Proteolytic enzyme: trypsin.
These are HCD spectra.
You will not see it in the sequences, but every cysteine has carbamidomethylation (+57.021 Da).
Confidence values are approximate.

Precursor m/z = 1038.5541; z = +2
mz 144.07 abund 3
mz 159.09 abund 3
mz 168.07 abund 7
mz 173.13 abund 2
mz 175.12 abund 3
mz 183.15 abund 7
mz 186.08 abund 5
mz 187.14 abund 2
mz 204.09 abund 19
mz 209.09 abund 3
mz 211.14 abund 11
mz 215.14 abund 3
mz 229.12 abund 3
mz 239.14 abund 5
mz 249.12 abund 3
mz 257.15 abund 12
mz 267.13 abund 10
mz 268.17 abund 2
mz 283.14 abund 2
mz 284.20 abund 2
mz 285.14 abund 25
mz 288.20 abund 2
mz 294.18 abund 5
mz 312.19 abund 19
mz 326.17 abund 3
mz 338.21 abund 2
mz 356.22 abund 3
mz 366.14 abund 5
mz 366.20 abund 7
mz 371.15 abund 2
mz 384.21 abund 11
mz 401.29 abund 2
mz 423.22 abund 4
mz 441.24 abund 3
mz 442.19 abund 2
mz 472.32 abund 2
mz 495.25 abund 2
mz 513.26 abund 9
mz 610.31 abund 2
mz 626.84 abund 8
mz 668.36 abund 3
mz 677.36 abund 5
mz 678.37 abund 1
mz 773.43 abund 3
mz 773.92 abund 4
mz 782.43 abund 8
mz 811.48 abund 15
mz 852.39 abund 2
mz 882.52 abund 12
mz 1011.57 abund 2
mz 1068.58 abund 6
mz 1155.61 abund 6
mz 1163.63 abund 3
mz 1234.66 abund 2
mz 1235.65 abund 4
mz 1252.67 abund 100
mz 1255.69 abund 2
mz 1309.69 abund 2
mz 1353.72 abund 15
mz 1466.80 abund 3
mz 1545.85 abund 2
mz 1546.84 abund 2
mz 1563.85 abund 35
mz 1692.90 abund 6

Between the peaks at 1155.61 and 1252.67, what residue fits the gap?
Gap 97.06: proline (P), residue mass 97.05.

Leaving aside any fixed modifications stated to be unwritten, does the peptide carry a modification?
Yes, this peptide has acetylation on the N-terminus.

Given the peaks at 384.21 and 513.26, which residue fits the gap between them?
Between the peaks lies a gap of 129.05, matching glutamate (E), for which the residue mass is 129.04.

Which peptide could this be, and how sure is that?
[Acetyl]-ELVEPLTPSGEAPNQALLR
Posterior probability: 0.99

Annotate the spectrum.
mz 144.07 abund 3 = a1
mz 159.09 abund 3 = ?
mz 168.07 abund 7 = ?
mz 173.13 abund 2 = ?
mz 175.12 abund 3 = y1
mz 183.15 abund 7 = int. PL-28
mz 186.08 abund 5 = ?
mz 187.14 abund 2 = int. LT-28
mz 204.09 abund 19 = ?
mz 209.09 abund 3 = ?
mz 211.14 abund 11 = int. PL
mz 215.14 abund 3 = int. LT
mz 229.12 abund 3 = int. VE
mz 239.14 abund 5 = ?
mz 249.12 abund 3 = ?
mz 257.15 abund 12 = a2
mz 267.13 abund 10 = b2-18
mz 268.17 abund 2 = ?
mz 283.14 abund 2 = int. APN
mz 284.20 abund 2 = ?
mz 285.14 abund 25 = b2
mz 288.20 abund 2 = y2
mz 294.18 abund 5 = int. PLT-18
mz 312.19 abund 19 = int. PLT
mz 326.17 abund 3 = int. VEP
mz 338.21 abund 2 = ?
mz 356.22 abund 3 = a3
mz 366.14 abund 5 = ?
mz 366.20 abund 7 = b3-18
mz 371.15 abund 2 = int. PSGE
mz 384.21 abund 11 = b3
mz 401.29 abund 2 = y3
mz 423.22 abund 4 = ?
mz 441.24 abund 3 = int. EPLT
mz 442.19 abund 2 = ?
mz 472.32 abund 2 = y4
mz 495.25 abund 2 = b4-18
mz 513.26 abund 9 = b4
mz 610.31 abund 2 = b5
mz 626.84 abund 8 = y12^2+
mz 668.36 abund 3 = y13-18^2+
mz 677.36 abund 5 = y13^2+
mz 678.37 abund 1 = ?
mz 773.43 abund 3 = y15-18^2+
mz 773.92 abund 4 = y15-18^2+ 13C
mz 782.43 abund 8 = y15^2+
mz 811.48 abund 15 = y7
mz 852.39 abund 2 = ?
mz 882.52 abund 12 = y8
mz 1011.57 abund 2 = y9
mz 1068.58 abund 6 = y10
mz 1155.61 abund 6 = y11
mz 1163.63 abund 3 = ?
mz 1234.66 abund 2 = y12-18
mz 1235.65 abund 4 = y12-17
mz 1252.67 abund 100 = y12
mz 1255.69 abund 2 = ?
mz 1309.69 abund 2 = ?
mz 1353.72 abund 15 = y13
mz 1466.80 abund 3 = y14
mz 1545.85 abund 2 = y15-18
mz 1546.84 abund 2 = y15-17
mz 1563.85 abund 35 = y15
mz 1692.90 abund 6 = y16